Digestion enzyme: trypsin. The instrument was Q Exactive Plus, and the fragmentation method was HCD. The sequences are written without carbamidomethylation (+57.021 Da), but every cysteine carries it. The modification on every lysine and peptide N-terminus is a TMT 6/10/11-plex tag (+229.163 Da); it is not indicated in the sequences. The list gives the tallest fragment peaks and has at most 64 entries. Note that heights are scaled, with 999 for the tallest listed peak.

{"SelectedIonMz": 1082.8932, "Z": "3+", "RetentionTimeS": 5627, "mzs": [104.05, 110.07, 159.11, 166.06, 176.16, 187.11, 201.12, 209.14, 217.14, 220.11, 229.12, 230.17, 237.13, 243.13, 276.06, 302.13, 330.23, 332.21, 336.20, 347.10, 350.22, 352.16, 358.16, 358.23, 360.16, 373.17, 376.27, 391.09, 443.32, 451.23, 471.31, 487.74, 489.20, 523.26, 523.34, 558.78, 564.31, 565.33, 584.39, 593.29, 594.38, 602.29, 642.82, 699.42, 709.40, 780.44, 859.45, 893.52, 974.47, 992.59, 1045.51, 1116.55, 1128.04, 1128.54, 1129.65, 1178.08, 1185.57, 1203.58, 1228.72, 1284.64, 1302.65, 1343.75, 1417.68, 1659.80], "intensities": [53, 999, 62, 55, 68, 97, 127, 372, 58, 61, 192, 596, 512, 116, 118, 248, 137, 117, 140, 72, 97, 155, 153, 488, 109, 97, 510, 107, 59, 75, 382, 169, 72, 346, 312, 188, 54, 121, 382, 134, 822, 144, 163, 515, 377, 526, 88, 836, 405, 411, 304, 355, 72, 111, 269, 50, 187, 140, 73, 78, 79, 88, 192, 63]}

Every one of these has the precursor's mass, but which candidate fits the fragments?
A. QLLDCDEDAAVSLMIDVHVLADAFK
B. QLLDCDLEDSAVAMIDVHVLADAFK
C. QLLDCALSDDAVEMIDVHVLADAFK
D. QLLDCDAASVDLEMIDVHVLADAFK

Option: D; peptide: QLLDCDAASVDLEMIDVHVLADAFK.

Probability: 99%
Fragment matches: 104.05 is M immonium; 110.07 is H immonium; 159.11 is internal SV-CO; 187.11 is internal SV; 201.12 is internal LD-CO; 209.14 is internal VH-CO; 229.12 is internal LD; 230.17 is tag ion; 237.13 is internal VH; 243.13 is internal LE; 276.06 is internal DC; 302.13 is internal SVD; 330.23 is a1; 336.20 is internal VHV; 347.10 is internal CDA; 350.22 is internal HVL; 352.16 is internal DVH; 358.16 is internal DLE; 358.23 is b1; 360.16 is internal MID; 373.17 is internal ASVD; 376.27 is y1; 391.09 is internal DCD; 443.32 is a2; 451.23 is internal DVHV; 471.31 is b2; 489.20 is internal DLEM; 523.34 is y2; 565.33 is y8 2+; 584.39 is b3; 594.38 is y3; 699.42 is b4; 709.40 is y4; 780.44 is y5; 859.45 is b5; 893.52 is y6; 974.47 is b6; 992.59 is y7; 1045.51 is b7; 1116.55 is b8; 1128.04 is b18 2+; 1128.54 is b18 2+ isotope; 1129.65 is y8; 1185.57 is b9-H2O; 1203.58 is b9; 1228.72 is y9; 1284.64 is b10-H2O; 1302.65 is b10; 1343.75 is y10; 1417.68 is b11; 1659.80 is b13